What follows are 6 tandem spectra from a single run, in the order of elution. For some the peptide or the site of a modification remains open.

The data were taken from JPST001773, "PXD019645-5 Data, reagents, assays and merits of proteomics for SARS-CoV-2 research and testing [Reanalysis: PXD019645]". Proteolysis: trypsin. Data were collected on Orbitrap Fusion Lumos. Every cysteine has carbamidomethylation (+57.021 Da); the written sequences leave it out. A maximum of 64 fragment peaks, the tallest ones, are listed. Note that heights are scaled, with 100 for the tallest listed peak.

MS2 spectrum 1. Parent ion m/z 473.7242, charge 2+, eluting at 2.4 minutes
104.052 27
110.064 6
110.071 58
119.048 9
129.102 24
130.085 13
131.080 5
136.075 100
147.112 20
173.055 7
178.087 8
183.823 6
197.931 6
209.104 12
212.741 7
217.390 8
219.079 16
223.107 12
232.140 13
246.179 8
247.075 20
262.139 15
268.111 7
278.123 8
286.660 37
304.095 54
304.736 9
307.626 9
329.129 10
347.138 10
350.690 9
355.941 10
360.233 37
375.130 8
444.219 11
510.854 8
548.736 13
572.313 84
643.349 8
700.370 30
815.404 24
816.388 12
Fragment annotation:
147.112: y1
643.349: y5
700.370: y6
350.690: y6++
815.404: y7
247.075: b2
304.095: b3
129.102: y1-H2O
130.085: y1-NH3
219.079: a2
104.052: imm M
ID: MDGPQDRK (prob. 0.55); else none of these (prob. 0.45)

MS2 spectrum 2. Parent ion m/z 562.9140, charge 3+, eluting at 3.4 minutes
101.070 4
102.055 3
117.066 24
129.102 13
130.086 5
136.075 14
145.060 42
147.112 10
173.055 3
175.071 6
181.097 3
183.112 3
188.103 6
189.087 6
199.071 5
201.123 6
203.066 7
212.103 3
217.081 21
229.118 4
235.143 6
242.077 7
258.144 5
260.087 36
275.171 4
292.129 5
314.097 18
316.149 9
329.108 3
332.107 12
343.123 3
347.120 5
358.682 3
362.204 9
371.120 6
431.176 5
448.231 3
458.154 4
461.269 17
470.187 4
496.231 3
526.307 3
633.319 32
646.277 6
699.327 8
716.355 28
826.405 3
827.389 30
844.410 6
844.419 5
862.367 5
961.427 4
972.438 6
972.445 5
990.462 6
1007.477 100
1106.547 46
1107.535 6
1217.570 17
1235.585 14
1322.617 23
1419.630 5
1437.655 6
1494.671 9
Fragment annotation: none made
ID: unassigned

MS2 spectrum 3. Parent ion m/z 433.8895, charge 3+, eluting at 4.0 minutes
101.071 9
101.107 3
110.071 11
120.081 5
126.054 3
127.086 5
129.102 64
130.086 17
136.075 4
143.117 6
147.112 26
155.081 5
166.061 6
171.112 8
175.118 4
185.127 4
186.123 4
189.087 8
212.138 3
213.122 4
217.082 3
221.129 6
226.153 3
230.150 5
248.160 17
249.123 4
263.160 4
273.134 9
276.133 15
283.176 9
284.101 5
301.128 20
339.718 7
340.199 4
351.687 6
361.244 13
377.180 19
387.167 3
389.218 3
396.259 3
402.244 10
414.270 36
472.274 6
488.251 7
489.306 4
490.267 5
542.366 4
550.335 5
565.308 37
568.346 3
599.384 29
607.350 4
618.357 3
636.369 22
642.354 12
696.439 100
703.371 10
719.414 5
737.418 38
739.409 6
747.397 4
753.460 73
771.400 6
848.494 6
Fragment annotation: none made
ID: unidentified

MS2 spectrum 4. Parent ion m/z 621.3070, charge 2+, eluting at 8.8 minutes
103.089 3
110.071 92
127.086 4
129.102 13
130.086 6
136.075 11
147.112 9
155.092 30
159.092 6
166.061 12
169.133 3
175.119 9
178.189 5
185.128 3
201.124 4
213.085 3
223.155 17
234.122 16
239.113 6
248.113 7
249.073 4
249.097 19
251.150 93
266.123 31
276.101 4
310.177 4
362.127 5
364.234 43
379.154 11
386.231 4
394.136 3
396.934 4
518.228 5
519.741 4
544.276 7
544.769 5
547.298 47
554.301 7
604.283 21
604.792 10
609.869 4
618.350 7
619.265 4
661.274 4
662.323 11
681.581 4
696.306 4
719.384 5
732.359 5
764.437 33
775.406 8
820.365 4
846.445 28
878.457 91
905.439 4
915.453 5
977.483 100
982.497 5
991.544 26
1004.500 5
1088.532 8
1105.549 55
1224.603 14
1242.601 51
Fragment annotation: none made
ID: not identified

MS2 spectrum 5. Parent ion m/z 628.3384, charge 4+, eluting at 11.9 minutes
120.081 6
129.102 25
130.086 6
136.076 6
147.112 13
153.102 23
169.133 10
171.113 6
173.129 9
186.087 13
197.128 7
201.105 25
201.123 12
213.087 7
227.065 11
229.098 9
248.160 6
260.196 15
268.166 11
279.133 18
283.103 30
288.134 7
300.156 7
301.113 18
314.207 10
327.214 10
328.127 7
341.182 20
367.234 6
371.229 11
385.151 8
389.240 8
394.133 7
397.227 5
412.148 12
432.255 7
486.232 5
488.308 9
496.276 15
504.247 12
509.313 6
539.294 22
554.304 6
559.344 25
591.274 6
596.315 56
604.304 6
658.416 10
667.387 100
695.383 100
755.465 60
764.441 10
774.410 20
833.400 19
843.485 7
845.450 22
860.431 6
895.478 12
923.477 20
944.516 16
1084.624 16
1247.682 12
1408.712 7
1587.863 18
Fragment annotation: none made
ID: no confident match

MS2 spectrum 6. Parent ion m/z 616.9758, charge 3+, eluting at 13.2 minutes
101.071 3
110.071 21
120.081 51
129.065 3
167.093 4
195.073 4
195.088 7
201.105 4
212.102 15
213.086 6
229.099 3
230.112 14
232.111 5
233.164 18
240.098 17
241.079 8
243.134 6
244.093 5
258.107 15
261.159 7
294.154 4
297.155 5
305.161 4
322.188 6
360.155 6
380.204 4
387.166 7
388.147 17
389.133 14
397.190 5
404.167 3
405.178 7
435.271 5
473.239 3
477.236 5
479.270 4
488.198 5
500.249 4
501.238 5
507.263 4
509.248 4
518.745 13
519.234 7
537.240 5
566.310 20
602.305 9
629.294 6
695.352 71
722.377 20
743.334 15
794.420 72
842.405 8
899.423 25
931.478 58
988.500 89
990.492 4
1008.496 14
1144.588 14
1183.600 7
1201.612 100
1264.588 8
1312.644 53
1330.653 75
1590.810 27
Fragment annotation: none made
ID: unidentified